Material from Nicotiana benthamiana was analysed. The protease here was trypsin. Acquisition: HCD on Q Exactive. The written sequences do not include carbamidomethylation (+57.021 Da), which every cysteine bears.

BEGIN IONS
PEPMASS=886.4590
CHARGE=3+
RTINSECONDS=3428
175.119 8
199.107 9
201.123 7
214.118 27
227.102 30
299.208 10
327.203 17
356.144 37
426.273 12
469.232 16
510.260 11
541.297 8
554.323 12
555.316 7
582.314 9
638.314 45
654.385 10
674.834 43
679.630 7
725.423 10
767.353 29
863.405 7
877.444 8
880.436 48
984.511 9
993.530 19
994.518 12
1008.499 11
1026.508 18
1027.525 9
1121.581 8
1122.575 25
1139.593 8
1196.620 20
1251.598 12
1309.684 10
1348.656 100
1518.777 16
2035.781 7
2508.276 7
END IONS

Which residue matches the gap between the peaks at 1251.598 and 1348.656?
The distance between the peaks is 97.058, which fits the residue mass of proline (P), 97.053.

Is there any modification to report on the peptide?
Nope.

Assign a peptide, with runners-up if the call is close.
AAALVDLAEDGIGLPEEILEGASFEK (confidence 99%)

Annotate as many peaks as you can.
199.107,PE-28 internal
214.118,b(3)
227.102,PE internal
299.208,a(4)
327.203,b(4)
356.144,PEE internal
426.273,b(5)
469.232,LPEE internal
510.260,y(4)
541.297,b(6)
582.314,PEEIL internal
638.314,y(6)
654.385,b(7)
674.834,y(12)^2
725.423,b(8)
767.353,y(7)
863.405,y(8)-17
880.436,y(8)
993.530,y(9)
1008.499,b(11)-18
1026.508,b(11)
1121.581,b(12)-18
1122.575,y(10)
1139.593,b(12)
1196.620,b(13)
1251.598,y(11)
1309.684,b(14)
1348.656,y(12)
1518.777,y(14)

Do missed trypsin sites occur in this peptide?
None.